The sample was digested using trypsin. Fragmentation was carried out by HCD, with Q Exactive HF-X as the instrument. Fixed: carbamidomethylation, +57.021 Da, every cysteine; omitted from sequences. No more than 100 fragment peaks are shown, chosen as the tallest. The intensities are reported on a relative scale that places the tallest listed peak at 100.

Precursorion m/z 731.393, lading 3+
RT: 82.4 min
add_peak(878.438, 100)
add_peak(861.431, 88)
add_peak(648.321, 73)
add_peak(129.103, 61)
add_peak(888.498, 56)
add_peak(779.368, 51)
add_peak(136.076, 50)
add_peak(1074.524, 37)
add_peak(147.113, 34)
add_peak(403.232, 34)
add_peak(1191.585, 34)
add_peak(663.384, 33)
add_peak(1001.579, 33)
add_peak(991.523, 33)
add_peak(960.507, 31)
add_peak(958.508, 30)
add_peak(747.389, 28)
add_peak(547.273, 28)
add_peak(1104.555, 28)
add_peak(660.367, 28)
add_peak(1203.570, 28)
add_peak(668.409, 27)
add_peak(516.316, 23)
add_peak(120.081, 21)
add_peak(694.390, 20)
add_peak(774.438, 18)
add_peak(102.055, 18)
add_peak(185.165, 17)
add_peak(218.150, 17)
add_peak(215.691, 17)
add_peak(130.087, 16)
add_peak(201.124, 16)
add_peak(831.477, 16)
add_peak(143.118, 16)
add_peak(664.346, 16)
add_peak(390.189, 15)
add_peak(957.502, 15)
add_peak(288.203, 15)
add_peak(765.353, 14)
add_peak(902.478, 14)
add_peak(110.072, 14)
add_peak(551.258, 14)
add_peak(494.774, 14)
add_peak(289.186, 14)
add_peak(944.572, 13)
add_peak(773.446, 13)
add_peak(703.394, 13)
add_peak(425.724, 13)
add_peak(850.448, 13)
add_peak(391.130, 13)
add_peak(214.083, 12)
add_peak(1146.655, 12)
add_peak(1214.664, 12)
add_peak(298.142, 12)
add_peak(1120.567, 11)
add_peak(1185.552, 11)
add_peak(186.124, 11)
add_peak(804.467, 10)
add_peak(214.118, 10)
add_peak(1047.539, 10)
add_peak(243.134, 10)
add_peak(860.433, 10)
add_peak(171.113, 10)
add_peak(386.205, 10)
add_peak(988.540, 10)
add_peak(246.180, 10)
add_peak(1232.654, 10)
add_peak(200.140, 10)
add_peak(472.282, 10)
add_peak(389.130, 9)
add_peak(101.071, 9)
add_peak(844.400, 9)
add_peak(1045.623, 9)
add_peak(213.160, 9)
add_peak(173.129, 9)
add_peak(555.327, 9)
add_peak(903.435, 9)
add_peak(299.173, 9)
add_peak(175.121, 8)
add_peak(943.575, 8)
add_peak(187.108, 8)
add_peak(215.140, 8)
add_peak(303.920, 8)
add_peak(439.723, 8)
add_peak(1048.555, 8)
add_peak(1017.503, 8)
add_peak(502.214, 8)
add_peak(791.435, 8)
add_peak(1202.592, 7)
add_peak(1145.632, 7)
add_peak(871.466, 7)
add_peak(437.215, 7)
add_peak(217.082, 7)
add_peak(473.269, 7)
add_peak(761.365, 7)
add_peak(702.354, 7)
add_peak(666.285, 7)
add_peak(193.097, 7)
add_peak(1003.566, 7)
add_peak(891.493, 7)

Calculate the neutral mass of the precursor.
It is 2191.157 Da, since (m/z − 1.00728) × 3 gives that value.

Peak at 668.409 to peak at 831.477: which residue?
The residue mass of tyrosine (Y) is 163.063, which matches the gap of 163.068.

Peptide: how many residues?
A total of 22 residues.

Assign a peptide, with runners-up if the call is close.
KAGLANLYGISGSVNVTGDEVK 0.99

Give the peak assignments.
E immonium = 102.055, b_3-H2O^2 = 120.081, y_1-H2O = 129.103, y_1-NH3 = 130.087, Y immonium = 136.076, y_1 = 147.113, b_2 = 200.140, y_2 = 246.180, int. LAN = 299.173, y_5 = 547.273, b_6 = 555.327, y_6 = 648.321, b_7 = 668.409, y_7 = 747.389, b_8 = 831.477, y_8-NH3 = 844.400, y_8 = 861.431, b_9-NH3 = 871.466, b_9 = 888.498, y_9 = 960.507, b_10 = 1001.579, y_10 = 1047.539, y_11 = 1104.555, b_12 = 1145.632, y_12 = 1191.585, b_13-H2O = 1214.664, b_13 = 1232.654

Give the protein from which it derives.
Fructose-1,6-bisphosphatase isozyme 2 (Fbp2, P70695), residues 51 to 72.

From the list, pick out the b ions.
b2, b6, b7, b8, b9, b10, b12 and b13.